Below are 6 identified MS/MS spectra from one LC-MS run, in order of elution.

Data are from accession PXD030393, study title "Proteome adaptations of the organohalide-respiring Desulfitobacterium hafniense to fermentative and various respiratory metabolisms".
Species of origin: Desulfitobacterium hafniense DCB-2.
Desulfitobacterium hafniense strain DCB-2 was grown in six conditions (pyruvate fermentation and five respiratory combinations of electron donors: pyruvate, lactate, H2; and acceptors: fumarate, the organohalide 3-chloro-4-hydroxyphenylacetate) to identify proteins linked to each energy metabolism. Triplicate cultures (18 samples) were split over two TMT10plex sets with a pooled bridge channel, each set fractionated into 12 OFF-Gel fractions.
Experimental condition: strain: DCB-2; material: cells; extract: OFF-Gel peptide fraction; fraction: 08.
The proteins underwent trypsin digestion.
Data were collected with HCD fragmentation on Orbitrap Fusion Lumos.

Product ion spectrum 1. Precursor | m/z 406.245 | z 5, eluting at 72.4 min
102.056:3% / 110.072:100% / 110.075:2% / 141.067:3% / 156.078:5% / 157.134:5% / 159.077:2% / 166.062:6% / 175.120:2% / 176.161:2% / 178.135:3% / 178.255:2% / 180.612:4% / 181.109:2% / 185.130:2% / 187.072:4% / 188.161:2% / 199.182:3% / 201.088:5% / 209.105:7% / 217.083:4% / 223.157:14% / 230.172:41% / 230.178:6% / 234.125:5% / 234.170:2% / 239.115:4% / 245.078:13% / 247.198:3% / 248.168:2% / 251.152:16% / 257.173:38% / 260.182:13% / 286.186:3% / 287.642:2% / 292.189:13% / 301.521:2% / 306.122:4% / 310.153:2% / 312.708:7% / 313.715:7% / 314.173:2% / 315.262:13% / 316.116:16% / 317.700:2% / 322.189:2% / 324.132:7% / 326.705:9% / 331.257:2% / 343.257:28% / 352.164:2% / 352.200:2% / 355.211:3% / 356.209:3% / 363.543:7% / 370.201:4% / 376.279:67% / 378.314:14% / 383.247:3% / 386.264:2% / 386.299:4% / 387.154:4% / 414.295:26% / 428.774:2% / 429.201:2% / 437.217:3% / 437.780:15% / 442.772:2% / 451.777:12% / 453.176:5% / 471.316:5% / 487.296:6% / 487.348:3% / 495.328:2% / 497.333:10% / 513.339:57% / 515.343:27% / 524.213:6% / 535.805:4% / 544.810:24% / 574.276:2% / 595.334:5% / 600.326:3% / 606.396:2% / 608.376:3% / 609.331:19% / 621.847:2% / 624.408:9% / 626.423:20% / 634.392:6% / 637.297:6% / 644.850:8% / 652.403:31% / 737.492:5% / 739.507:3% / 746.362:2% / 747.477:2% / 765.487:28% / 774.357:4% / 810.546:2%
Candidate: (+229.16)-IATHLHADEAIIHK(+229.16), 99%
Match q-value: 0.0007 | Taxon: Desulfitobacterium hafniense | Measured neutral mass: 2026.189 Da | Residues the ladder does not order: none
Assignments: 102.056 immonium E | 110.072 immonium H | 157.134 internal AI-CO | 159.077 internal AD-CO | 181.109 internal HA-CO | 185.130 internal AI | 187.072 internal AD | 201.088 internal EA | 209.105 internal HA | 217.083 internal DE-CO | 223.157 internal HL-CO | 230.172 cleaved tag | 239.115 internal TH | 245.078 internal DE | 251.152 internal HL | 257.173 y(2)++ | 301.521 b(6)+++ | 310.153 internal ATH | 313.715 y(3)++ | 314.173 internal EAI | 315.262 a(1)+ | 316.116 internal ADE | 317.700 b(4)-H2O++ | 322.189 internal LHA | 324.132 internal HAD | 326.705 b(4)++ | 343.257 b(1)+ | 352.200 internal THL | 363.543 b(8)+++ | 376.279 y(1)+ | 383.247 b(5)++ | 386.299 a(2)+ | 387.154 internal ADEA | 414.295 b(2)+ | 429.201 internal DEAI | 437.217 internal LHAD | 442.772 b(6)-H2O++ | 451.777 b(6)++ | 453.176 internal HADE | 487.296 b(7)++ | 487.348 a(3)+ | 495.328 y(2)-H2O+ | 497.333 b(3)-H2O+ | 513.339 y(2)+ | 515.343 b(3)+ | 535.805 b(8)-H2O++ | 544.810 b(8)++ | 600.326 b(9)-H2O++ | 609.331 b(9)++ | 624.408 a(4)+ | 626.423 y(3)+ | 634.392 b(4)-H2O+ | 644.850 b(10)++ | 652.403 b(4)+ | 737.492 a(5)+ | 739.507 y(4)+ | 747.477 b(5)-H2O+ | 765.487 b(5)+ | 810.546 y(5)+

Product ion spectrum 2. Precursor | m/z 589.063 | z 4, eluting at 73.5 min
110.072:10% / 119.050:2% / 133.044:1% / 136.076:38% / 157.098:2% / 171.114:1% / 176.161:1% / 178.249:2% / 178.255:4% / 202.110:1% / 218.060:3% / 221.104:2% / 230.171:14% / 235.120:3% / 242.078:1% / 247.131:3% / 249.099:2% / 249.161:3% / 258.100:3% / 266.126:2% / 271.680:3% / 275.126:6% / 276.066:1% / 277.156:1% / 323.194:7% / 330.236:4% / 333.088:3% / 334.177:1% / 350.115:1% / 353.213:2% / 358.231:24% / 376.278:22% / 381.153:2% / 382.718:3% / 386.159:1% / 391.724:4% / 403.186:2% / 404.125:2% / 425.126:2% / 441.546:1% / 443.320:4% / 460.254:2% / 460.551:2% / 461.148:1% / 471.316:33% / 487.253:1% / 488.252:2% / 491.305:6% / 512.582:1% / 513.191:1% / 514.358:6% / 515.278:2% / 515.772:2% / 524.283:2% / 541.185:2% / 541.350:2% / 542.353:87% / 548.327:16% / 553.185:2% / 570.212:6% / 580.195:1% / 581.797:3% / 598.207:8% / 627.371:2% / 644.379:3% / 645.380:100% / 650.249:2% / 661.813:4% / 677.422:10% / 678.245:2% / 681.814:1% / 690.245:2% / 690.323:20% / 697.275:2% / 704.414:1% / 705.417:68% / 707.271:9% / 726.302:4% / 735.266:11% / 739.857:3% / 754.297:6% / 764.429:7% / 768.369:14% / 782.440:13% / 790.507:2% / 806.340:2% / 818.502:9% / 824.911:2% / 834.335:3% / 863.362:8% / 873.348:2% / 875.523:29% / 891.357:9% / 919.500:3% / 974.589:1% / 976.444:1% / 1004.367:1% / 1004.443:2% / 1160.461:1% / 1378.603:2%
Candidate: (+229.16)-QLAYLGVGC(+57.02)DQHHPGDK(+229.16), 99%
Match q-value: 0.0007 | Taxon: Desulfitobacterium hafniense | Measured neutral mass: 2352.223 Da | Residues the ladder does not order: none
Assignments: 110.072 immonium H | 133.044 immonium C(cam) | 136.076 immonium Y | 157.098 internal GV | 171.114 internal LG | 218.060 internal GC(+57.02) | 230.171 cleaved tag | 235.120 internal HP | 247.131 internal HH-CO | 249.161 internal YL-CO | 266.126 internal QH | 275.126 internal HH | 276.066 internal C(+57.02)D | 277.156 internal YL | 323.194 y(4)++ | 330.236 a(1)+ | 333.088 internal GC(+57.02)D | 334.177 internal YLG | 358.231 b(1)+ | 376.278 y(1)+ | 381.153 internal DQH | 382.718 y(5)-H2O++ | 391.724 y(5)++ | 403.186 internal QHH | 404.125 internal C(+57.02)DQ | 441.546 y(9)+++ | 443.320 a(2)+ | 460.254 y(6)++ | 460.551 y(10)+++ | 461.148 internal GC(+57.02)DQ | 471.316 b(2)+ | 491.305 y(2)+ | 512.582 y(12)+++ | 514.358 a(3)+ | 515.278 y(7)-H2O++ | 515.772 y(7)-NH3++ | 524.283 y(7)++ | 541.185 internal C(+57.02)DQH | 542.353 b(3)+ | 548.327 y(3)+ | 581.797 y(8)++ | 627.371 y(4)-H2O+ | 645.380 y(4)+ | 661.813 y(9)++ | 677.422 a(4)+ | 681.814 y(10)-NH3++ | 690.323 y(10)++ | 705.417 b(4)+ | 739.857 y(11)++ | 764.429 y(5)-H2O+ | 768.369 y(12)++ | 782.440 y(5)+ | 790.507 a(5)+ | 818.502 b(5)+ | 824.911 y(13)++ | 875.523 b(6)+ | 919.500 y(6)+ | 974.589 b(7)+

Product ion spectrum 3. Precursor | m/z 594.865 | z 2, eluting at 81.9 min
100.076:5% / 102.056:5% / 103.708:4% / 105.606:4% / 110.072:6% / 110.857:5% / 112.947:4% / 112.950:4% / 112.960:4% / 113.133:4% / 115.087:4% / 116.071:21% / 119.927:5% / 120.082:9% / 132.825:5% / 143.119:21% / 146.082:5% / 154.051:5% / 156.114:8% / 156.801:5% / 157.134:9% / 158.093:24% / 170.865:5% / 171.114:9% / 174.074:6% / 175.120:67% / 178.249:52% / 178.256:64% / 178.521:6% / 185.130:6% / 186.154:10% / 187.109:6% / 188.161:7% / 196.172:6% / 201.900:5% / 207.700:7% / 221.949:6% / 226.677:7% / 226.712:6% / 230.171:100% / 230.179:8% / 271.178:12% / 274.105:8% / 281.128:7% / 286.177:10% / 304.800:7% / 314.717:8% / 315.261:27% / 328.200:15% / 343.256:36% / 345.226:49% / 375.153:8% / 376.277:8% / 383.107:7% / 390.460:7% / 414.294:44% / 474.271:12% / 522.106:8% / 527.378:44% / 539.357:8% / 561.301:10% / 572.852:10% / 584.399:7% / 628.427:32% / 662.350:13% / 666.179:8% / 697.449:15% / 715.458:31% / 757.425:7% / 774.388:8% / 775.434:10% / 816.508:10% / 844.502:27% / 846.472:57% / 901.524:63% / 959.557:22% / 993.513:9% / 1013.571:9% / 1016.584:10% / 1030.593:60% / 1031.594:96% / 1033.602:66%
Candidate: (+229.16)-LALTSEGIR, 99%
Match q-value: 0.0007 | Taxon: Desulfitobacterium hafniense | Measured neutral mass: 1187.715 Da | Residues the ladder does not order: none
Assignments: 102.056 immonium E | 143.119 internal GI-CO | 157.134 internal AL-CO | 158.093 y(1)-NH3+ | 171.114 internal GI | 175.120 y(1)+ | 185.130 internal AL | 230.171 cleaved tag | 271.178 y(2)-NH3+ | 274.105 internal SEG | 286.177 internal ALT | 315.261 a(1)+ | 328.200 y(3)-NH3+ | 343.256 b(1)+ | 345.226 y(3)+ | 375.153 internal TSEG | 414.294 b(2)+ | 474.271 y(4)+ | 527.378 b(3)+ | 561.301 y(5)+ | 628.427 b(4)+ | 662.350 y(6)+ | 697.449 b(5)-H2O+ | 715.458 b(5)+ | 757.425 y(7)-H2O+ | 775.434 y(7)+ | 816.508 a(6)+ | 844.502 b(6)+ | 846.472 y(8)+ | 901.524 b(7)+

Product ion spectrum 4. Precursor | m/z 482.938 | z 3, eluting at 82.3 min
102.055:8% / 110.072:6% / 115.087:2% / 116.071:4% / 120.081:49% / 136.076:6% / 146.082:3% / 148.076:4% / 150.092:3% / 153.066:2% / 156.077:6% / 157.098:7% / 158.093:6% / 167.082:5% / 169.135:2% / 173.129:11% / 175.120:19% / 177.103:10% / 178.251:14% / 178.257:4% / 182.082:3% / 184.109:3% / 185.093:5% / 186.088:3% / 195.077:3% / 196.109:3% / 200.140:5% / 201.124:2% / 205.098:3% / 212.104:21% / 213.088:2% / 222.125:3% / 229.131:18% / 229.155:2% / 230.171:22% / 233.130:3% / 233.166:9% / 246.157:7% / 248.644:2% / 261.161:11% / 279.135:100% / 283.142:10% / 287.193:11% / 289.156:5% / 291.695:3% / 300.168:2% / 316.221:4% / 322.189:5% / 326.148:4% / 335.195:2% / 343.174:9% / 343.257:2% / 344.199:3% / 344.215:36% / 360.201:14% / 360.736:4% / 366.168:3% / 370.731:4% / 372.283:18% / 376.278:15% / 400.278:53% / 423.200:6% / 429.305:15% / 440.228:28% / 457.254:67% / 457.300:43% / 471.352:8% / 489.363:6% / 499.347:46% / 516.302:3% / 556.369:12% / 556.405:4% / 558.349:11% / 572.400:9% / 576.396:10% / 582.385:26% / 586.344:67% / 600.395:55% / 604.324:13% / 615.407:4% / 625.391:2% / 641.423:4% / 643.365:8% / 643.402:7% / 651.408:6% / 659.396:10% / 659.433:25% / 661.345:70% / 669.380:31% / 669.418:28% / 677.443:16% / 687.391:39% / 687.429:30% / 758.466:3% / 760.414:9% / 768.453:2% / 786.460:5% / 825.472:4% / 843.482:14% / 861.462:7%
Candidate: (+229.16)-NLETVGFPNAR, 99%
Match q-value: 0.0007 | Taxon: Desulfitobacterium hafniense | Measured neutral mass: 1445.792 Da | Residues the ladder does not order: none
Assignments: 102.055 immonium E | 120.081 immonium F | 157.098 internal VG | 158.093 y(1)-NH3+ | 173.129 internal TV-CO | 175.120 y(1)+ | 177.103 internal GF-CO | 184.109 internal PN-CO | 186.088 internal NA | 201.124 internal TV | 205.098 internal GF | 212.104 internal PN | 229.131 y(4)++ | 230.171 cleaved tag | 246.157 y(2)+ | 283.142 internal PNA | 316.221 a(1)+ | 343.174 y(3)-NH3+ | 344.215 b(1)+ | 360.201 y(3)+ | 429.305 a(2)+ | 440.228 y(4)-NH3+ | 457.254 y(4)+ | 457.300 b(2)+ | 558.349 a(3)+ | 586.344 b(3)+ | 604.324 y(5)+ | 659.396 a(4)+ | 661.345 y(6)+ | 669.380 b(4)-H2O+ | 687.391 b(4)+ | 758.466 a(5)+ | 760.414 y(7)+ | 768.453 b(5)-H2O+ | 786.460 b(5)+ | 825.472 b(6)-H2O+ | 843.482 b(6)+ | 861.462 y(8)+

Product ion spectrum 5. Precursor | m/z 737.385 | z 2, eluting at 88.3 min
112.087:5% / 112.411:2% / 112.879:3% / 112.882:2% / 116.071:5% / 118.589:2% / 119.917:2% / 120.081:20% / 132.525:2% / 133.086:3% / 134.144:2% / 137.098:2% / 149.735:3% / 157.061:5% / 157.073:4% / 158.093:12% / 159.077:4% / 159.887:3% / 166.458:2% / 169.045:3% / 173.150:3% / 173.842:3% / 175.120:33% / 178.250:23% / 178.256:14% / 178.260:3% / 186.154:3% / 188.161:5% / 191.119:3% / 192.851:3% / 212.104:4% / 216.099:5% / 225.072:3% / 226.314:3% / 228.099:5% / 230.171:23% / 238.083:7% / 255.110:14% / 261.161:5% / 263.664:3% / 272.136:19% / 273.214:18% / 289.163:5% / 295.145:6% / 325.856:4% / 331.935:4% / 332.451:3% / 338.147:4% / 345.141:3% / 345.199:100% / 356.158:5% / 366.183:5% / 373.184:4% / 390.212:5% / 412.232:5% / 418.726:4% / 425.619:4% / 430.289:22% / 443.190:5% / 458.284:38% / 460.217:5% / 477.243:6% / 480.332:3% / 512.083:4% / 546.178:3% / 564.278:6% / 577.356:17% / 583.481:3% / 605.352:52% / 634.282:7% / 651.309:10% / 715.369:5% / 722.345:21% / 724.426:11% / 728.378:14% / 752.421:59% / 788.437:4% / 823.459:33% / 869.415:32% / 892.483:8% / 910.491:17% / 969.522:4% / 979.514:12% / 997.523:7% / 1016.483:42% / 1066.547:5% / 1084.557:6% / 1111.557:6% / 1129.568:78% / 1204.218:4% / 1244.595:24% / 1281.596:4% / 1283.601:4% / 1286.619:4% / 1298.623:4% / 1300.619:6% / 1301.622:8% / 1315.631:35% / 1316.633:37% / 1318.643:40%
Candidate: (+229.16)-DLFFASSSTNR, 99%
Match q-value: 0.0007 | Taxon: Desulfitobacterium hafniense | Measured neutral mass: 1472.755 Da | Residues the ladder does not order: none
Assignments: 112.087 immonium R-NH3 | 120.081 immonium F | 158.093 y(1)-NH3+ | 159.077 internal AS | 175.120 y(1)+ | 216.099 internal TN | 230.171 cleaved tag | 261.161 internal LF | 272.136 y(2)-NH3+ | 289.163 y(2)+ | 295.145 internal FF | 345.199 b(1)+ | 366.183 internal FFA | 373.184 y(3)-NH3+ | 390.212 y(3)+ | 430.289 a(2)+ | 458.284 b(2)+ | 460.217 y(4)-NH3+ | 477.243 y(4)+ | 564.278 y(5)+ | 577.356 a(3)+ | 605.352 b(3)+ | 634.282 y(6)-NH3+ | 651.309 y(6)+ | 722.345 y(7)+ | 724.426 a(4)+ | 728.378 precursor-H2O++ | 752.421 b(4)+ | 823.459 b(5)+ | 869.415 y(8)+ | 892.483 b(6)-H2O+ | 910.491 b(6)+ | 969.522 a(7)+ | 979.514 b(7)-H2O+ | 997.523 b(7)+ | 1016.483 y(9)+ | 1066.547 b(8)-H2O+ | 1084.557 b(8)+ | 1111.557 y(10)-H2O+ | 1129.568 y(10)+

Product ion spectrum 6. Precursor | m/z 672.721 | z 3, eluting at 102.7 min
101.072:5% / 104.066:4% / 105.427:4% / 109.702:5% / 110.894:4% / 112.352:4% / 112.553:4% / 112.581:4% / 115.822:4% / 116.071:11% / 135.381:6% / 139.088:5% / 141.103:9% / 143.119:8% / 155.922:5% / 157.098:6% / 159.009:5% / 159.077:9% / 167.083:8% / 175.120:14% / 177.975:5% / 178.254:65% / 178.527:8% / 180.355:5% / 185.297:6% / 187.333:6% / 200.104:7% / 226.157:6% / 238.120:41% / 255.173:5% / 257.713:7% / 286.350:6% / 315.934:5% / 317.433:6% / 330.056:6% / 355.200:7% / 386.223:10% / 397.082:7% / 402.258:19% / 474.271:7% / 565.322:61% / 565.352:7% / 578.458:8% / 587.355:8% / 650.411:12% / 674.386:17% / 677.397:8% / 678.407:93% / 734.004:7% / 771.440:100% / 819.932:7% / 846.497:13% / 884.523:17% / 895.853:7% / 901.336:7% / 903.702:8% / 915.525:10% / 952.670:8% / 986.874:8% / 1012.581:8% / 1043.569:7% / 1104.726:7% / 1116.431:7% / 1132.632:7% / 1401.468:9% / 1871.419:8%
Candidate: (+229.16)-TAYLPASAQLPSLGIER, 99%
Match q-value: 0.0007 | Taxon: Desulfitobacterium hafniense | Measured neutral mass: 2015.141 Da | Residues the ladder does not order: T1-A2, P5-A6, S7-A8, G14-E16
Assignments: 101.072 immonium Q | 159.077 internal AS | 175.120 y(1)+ | 200.104 internal AQ | 355.200 internal PSLG | 386.223 y(7)++ | 402.258 b(2)+ | 474.271 y(4)+ | 565.322 b(3)+ | 587.355 y(5)+ | 650.411 a(4)+ | 674.386 y(6)+ | 678.407 b(4)+ | 771.440 y(7)+ | 846.497 b(6)+ | 884.523 y(8)+ | 915.525 b(7)-H2O+ | 1012.581 y(9)+ | 1132.632 b(9)+